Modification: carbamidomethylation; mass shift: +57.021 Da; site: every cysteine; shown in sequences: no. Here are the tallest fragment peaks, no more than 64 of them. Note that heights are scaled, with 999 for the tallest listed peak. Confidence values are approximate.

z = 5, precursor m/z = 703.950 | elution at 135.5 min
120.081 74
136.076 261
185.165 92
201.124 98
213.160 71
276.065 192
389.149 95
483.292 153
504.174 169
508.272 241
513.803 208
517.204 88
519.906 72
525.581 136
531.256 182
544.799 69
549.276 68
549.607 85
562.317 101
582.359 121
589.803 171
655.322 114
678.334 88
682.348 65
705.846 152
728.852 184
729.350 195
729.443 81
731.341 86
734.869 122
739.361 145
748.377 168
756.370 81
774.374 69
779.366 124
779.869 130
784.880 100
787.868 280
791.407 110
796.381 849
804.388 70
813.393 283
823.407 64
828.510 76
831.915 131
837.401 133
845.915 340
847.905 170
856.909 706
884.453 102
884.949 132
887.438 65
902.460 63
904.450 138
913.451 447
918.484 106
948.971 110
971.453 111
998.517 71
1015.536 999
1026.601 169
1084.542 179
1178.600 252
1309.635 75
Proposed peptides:
1. CDIDIRKDLYANNVLSGGTTMYPGIADRMQK (99%)
Chemical formula: C149H243N43O49S3
Calculated monoisotopic mass: 3514.7007 Da
Intensity explained: 68%
Neutral mass: 3514.714 Da
Stretches of unproven order: C1-D2, I5-N12, G24-I25, A26-D27, R28-K31
Assigned peaks:
562.317: y4
748.377: y6
918.484: y8
1015.536: y9
508.272: y9++
1178.600: y10
589.803: y10++
1309.635: y11
655.322: y11++
705.846: y12++
756.370: y13++
784.880: y14++
813.393: y15++
856.909: y16++
913.451: y17++
276.065: b2
389.149: b3
504.174: b4
739.361: b12++
796.381: b13++
531.256: b13+++
845.915: b14++
902.460: b15++
998.517: y9-NH3
804.388: y15-H2O++
847.905: y16-H2O++
904.450: y17-H2O++
787.868: b13-NH3++
837.401: b14-NH3++
185.165: internal VL-CO
201.124: internal LS
213.160: internal VL
136.076: immonium Y

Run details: Organism(s): Homo sapiens. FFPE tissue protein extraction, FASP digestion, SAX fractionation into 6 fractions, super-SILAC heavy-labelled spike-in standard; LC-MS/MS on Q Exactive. The sample: material: prostate tissue, FFPE radical prostatectomy; extract: whole cell protein extract, FASP digest; method: super-SILAC spike-in, SAX fractionation, Q Exactive. Proteins were cut into peptides with trypsin. The data were collected using HCD fragmentation.